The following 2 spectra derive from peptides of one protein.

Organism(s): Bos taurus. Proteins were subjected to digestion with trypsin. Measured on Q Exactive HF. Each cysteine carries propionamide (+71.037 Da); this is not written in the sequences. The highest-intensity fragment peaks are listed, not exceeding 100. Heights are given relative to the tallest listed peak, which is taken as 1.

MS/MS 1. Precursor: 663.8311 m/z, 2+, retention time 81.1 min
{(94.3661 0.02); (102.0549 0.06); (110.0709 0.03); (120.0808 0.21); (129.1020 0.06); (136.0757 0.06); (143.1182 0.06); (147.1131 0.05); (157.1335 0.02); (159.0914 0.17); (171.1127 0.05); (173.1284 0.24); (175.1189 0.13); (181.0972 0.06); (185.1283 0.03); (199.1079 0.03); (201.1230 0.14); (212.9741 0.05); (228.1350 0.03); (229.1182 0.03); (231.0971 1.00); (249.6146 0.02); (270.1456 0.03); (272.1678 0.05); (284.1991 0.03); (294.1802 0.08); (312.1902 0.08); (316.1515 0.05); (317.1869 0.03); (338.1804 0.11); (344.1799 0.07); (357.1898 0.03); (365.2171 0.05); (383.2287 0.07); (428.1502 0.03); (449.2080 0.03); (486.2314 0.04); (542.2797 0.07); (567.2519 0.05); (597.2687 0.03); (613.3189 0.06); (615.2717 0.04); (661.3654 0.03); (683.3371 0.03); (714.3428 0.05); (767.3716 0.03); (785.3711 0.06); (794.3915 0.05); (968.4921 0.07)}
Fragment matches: y2 +PD (231.10), y3 +L (344.18), y5 +PT (542.28), y6 +A (613.32), b2 +GL (171.11), b3 +W (357.19), b4 +E (486.23), b5 +E (615.27), b6 +V (714.34), b7 +A (785.37), b5-H2O (597.27), b7-H2O (767.37), a2 (143.12), int. PT-H2O (181.10), int. PT (199.11), int. EV-CO (201.12), int. EV (229.12), int. APT (270.15), int. PTL-H2O (294.18), int. PTL (312.19), int. APTL (383.23), imm(E) (102.05), imm(W) (159.09)
Ranking:
  GLWEEVAPTLPD, 99%

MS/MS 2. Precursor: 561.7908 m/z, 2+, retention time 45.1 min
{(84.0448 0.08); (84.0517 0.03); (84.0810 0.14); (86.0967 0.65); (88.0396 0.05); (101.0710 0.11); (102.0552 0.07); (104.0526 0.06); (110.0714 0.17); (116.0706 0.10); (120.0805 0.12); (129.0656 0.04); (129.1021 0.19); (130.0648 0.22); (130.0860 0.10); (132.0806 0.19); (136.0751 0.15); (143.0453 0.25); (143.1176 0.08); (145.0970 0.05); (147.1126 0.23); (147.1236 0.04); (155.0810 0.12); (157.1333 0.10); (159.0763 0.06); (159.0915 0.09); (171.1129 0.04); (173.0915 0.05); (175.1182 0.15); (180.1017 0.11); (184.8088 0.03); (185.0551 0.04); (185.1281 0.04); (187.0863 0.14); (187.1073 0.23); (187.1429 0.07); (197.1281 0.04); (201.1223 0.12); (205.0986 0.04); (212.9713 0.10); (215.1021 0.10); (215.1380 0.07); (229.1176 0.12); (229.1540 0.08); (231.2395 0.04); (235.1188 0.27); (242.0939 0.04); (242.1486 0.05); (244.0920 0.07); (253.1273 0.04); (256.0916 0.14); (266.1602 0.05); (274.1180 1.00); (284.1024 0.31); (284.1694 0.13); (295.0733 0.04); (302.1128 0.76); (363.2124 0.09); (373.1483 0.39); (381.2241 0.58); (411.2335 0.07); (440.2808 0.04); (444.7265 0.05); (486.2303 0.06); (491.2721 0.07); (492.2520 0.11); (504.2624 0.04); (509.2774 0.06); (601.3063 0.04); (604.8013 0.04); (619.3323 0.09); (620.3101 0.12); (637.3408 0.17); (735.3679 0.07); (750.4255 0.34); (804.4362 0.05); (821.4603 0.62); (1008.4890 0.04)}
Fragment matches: y1 +K (147.11), y2 +H (284.17), y3 +P (381.22), y4 +Q (509.28), y5 +Q (637.34), y6 +L (750.43), y7 +A (821.46), y7++ (411.23), b2 +DW (302.11), b3 +A (373.15), b4 +L (486.23), y1-H2O (129.10), y1-NH3 (130.09), y2-H2O (266.16), y3-H2O (363.21), y4-H2O (491.27), y4-NH3 (492.25), y5-NH3 (620.31), y7-NH3 (804.44), b2-H2O (284.10), a1 (88.04), a2 (274.12), int. AL-CO (157.13), int. AL (185.13), int. PH (235.12), int. LQ (242.15), imm(Q-NH3) (84.04), imm(K-NH3) (84.08), imm(L/I) (86.10), imm(Q) (101.07), imm(H) (110.07), imm(W) (159.09)
Ranking:
  DWALQQPHK, 99%

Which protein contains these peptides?
Guanidinoacetate N-methyltransferase (GAMT, Q2TBQ3).

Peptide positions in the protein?
DWALQQPHK (101-109), GLWEEVAPTLPD (115-126).

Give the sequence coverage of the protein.
21 of 236 residues; coverage 9%.